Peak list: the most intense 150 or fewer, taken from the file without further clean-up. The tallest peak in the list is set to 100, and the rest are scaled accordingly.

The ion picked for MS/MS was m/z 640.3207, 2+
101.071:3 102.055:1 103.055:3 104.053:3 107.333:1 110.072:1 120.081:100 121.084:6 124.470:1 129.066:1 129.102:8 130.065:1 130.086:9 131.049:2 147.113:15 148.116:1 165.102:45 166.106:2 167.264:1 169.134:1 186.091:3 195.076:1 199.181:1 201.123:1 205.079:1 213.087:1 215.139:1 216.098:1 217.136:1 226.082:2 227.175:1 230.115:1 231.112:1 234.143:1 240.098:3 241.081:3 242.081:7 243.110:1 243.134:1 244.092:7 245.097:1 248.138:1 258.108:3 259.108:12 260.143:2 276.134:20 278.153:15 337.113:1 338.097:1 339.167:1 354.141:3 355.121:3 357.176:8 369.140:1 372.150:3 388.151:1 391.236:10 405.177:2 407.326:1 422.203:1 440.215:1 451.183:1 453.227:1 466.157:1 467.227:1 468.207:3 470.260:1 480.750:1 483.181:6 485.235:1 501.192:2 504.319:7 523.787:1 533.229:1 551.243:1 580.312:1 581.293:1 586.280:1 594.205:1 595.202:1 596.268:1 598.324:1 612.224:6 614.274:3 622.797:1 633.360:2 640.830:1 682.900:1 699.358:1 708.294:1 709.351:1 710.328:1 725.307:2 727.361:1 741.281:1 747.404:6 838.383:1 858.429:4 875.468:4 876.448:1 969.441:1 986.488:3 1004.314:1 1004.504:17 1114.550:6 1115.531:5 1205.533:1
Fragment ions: y1 (147.113), y2 (278.153), y3 (391.236), y4 (504.319), y5 (633.360), y6 (747.404), y7 (875.468), y8 (1004.504), b2 (276.134), b3 (405.177), b4 (533.229), y1-H2O (129.102), y1-NH3 (130.086), y2-H2O (260.143), y7-NH3 (858.429), y8-H2O (986.488), y9-H2O (1114.550), b2-NH3 (259.108), b3-NH3 (388.151), a2 (248.138), internal LL-CO (199.181), internal EL-CO (215.139), internal NE-CO (216.098), internal NE-H2O (226.082), internal LL (227.175), internal QE-CO (230.115), internal QE-H2O (240.098), internal QN (243.110), internal EL (243.134), internal NE (244.092), internal QE (258.108), internal NEL-H2O (339.167), internal EQN-H2O (354.141), internal NEL (357.176), internal EQN (372.150), internal NELL (470.260), internal QNEL (485.235), internal EQNE (501.192), Q immonium (101.071), E immonium (102.055), M immonium (104.053), F immonium (120.081), F immonium M+1 (121.084), y1 M+1 (148.116), internal NE M+1 (245.097)
Interpretation: FQEQNELLMK
Confidence: 0.99
Cleavages seen: 8 of 9; Protein: Mitochondrial import inner membrane translocase subunit (DASC09_045290, A0AAV5QR44); Position in protein: 74-83

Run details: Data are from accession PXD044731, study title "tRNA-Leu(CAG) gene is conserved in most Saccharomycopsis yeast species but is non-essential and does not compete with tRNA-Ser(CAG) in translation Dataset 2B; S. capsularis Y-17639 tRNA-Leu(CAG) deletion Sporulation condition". Sample origin: Saccharomycopsis capsularis. Recorded for this sample: strain: NRRL Y-17639; genotype: tRNA-Leu(CAG) deletion; material: cells; treatment: sporulation condition; medium: YM agar; time: 24 days at 25 °C. The digesting enzyme was trypsin. Data acquired on Q Exactive. Peaks come from MaxQuant's processed lists, in which most multiply charged fragments are given as 1+.